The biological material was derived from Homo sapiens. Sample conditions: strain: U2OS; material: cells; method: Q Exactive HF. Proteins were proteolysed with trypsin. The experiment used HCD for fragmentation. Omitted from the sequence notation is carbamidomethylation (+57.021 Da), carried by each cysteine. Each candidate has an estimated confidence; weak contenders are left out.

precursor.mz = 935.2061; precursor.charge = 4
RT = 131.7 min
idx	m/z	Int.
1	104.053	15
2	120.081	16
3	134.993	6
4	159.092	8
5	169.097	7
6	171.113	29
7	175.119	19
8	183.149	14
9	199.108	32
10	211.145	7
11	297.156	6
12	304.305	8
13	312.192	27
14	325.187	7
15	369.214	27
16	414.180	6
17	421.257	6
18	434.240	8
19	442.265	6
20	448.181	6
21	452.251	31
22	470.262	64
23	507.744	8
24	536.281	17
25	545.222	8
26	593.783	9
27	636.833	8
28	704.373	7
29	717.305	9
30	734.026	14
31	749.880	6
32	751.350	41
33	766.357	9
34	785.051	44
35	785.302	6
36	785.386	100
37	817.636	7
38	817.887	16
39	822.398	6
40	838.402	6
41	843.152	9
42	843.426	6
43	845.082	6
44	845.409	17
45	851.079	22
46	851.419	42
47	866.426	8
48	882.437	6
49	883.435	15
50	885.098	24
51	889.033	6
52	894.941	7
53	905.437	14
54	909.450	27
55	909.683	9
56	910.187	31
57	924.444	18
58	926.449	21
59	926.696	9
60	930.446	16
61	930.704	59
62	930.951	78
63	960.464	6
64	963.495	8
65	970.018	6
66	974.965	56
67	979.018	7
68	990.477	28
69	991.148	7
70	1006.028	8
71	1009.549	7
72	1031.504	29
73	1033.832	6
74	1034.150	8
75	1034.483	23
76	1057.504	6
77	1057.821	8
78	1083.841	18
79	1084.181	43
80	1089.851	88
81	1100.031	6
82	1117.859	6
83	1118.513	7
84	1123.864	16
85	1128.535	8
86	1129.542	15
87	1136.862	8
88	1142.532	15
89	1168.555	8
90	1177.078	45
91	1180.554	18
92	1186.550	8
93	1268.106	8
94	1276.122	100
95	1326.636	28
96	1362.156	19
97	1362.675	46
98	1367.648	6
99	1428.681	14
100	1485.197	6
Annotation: {"immonium M": 104.053, "immonium W": 159.092, "PA internal": 169.097, "a2": 171.113, "y1": 175.119, "PI-CO internal": 183.149, "b2": 199.108, "PI internal": 211.145, "b3": 312.192, "b4": 369.214, "PAMN internal": 414.180, "a5": 442.265, "b5-H2O": 452.251, "b5": 470.262, "y7-NH3++": 507.744, "PAMNM internal": 545.222, "y9++": 636.833, "y11++": 749.880, "y19+++": 785.051, "y19+++ 13C": 785.386, "b17++": 838.402, "y21+++": 851.079, "y21+++ 13C": 851.419, "b9": 883.435, "b18++": 894.941, "y14++": 909.450, "precursor-H2O++++": 930.446, "precursor-NH3++++": 930.704, "precursor-NH3++++ 13C": 930.951, "b19++": 960.464, "y15++": 974.965, "y7": 1031.504, "y26+++": 1033.832, "y27+++": 1057.504, "y28+++": 1089.851, "y17++": 1100.031, "y18++": 1128.535, "y30+++": 1142.532, "b23++": 1168.555, "y19++": 1177.078, "b12": 1186.550, "y21++": 1276.122, "y22++": 1326.636, "y23++": 1362.156, "b14-NH3": 1367.648}
Top hit: TPIGTPAMNMATPTPGHIMSMTPEQLQAWRWER isolated at M+1 - fairly confident
Modifications: none
Share of listed intensity explained: 63%
From protein: Splicing factor 3B subunit 1 (SF3B1, O75533)
Precursor neutral mass: 3736.795 Da (M+1 peak)
Order not fixed by the main ion series: T1-P2, M8-N9, P13-T14, S20-T22, Q25-L26, Q27-E32